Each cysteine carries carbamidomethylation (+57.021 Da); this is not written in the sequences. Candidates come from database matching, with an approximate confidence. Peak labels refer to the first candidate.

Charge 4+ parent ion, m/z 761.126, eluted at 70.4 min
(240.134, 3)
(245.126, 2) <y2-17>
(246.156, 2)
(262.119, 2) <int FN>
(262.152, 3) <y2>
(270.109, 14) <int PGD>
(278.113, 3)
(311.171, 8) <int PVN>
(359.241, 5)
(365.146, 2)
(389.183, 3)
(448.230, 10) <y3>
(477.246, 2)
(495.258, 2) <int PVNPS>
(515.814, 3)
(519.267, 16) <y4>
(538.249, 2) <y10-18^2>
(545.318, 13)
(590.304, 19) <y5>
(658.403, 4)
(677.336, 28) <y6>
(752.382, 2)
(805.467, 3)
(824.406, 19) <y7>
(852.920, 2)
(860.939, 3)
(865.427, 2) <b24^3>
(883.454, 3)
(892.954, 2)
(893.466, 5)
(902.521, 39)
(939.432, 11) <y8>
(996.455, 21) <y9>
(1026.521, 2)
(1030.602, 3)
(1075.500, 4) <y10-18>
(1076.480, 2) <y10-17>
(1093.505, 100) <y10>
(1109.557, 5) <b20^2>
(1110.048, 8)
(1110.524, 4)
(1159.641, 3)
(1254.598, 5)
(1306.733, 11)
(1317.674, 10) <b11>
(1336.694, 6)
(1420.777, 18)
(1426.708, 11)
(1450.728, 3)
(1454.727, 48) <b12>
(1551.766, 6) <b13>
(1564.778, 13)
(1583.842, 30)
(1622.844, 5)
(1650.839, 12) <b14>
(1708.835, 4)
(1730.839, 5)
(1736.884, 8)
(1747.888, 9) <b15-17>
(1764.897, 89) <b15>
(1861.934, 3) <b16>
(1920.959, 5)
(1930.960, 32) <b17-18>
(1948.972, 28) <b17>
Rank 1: SINNPLNRFNFHPVNPSPGDFSAAWSR (0.99)
Modifications: none
Chemical formula: C137H197N41O39
Calculated mass: 3040.4692 Da
Intensity explained: 68%
Bonds covered: 15 of 26
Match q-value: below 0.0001
From protein: tyrosinase (SMACR_01459, A0A8S8ZTB1)
Position in protein: 256-282
Order not shown by the fragments: S1-F11, S26-R27

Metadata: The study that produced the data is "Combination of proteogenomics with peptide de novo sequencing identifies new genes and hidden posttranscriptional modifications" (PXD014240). The sample was sourced from Sordaria macrospora. Recorded for this sample: strain: R19027 (wild type); genotype: wild type; genome: PRJNA391581; material: mycelium; time: 7 days; medium: BMM liquid medium; method: trypsin digestion, pH 8. Protein digestion was performed with trypsin.